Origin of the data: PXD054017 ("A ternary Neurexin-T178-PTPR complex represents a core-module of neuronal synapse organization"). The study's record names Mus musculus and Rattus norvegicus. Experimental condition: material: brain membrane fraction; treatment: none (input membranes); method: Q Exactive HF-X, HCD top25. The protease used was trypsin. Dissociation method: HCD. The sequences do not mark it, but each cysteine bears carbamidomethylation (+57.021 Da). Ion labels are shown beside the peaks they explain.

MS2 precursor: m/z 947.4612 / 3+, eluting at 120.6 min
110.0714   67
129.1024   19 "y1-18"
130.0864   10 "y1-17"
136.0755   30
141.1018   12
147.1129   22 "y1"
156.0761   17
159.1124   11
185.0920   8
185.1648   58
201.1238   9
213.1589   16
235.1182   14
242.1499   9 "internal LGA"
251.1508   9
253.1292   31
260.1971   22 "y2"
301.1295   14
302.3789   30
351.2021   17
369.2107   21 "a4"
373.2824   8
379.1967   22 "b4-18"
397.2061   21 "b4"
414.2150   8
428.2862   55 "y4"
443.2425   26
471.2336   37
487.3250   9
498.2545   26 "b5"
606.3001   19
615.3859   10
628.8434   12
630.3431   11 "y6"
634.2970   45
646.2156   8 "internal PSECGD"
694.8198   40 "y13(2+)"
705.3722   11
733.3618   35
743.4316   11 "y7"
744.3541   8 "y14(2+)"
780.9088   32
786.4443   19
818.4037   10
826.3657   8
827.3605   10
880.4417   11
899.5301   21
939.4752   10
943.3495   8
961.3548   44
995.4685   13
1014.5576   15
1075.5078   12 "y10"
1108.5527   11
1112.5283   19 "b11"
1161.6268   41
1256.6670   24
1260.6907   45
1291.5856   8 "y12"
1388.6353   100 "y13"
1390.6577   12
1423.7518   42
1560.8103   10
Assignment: [Gln->pyro-Glu]-QVSVTNDGSQLGALVPSECGDLSDPALK 0.90
PTMs: cyclisation to pyroglutamate on the N-terminus; Formula: C119H194N32O46S; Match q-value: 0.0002; Measured neutral mass: 2839.362 Da